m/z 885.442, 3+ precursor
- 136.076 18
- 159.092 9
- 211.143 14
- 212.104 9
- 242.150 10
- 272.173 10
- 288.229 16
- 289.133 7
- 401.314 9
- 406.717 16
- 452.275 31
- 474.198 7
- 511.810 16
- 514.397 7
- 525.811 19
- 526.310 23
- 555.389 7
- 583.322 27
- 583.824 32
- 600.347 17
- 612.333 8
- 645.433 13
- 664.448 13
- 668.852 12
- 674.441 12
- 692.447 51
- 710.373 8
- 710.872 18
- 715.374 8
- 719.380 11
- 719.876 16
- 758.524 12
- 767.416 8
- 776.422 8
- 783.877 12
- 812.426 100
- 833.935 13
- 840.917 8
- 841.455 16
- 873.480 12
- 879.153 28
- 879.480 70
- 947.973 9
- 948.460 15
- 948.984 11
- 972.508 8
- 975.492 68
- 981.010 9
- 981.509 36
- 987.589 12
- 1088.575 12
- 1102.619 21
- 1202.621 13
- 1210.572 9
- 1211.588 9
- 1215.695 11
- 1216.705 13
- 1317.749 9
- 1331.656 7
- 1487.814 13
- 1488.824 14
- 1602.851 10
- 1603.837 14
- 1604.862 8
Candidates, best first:
#1 LQC[+57.0215]KPFSWYLENIYPDSQIPR	99%
Chemical formula: C123H180N30O34S | Calculated mass: 2653.2999 Da | Matched intensity: 31% | Measured neutral mass: 2653.304 Da
Fragment matches:
- imm Y, 136.08
- imm W, 159.09
- b2, 242.15
- y2, 272.17
- y7^2, 406.72
- y5-17, 583.32
- y5, 600.35
- y6, 715.37
- b12^2, 783.88
- y7, 812.43
- y8, 975.49
- y9, 1088.58
- y10, 1202.62
- b9, 1210.57
- y11, 1331.66

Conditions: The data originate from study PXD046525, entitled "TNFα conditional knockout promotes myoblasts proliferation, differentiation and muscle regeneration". This one is from Mus musculus. Experimental condition: material: primary myoblasts; genotype: floxed control (Tnf flox); time: 2 days differentiation; extract: nuclear protein fraction. For digestion, trypsin was used. Data were collected with HCD fragmentation on Orbitrap Exploris 480.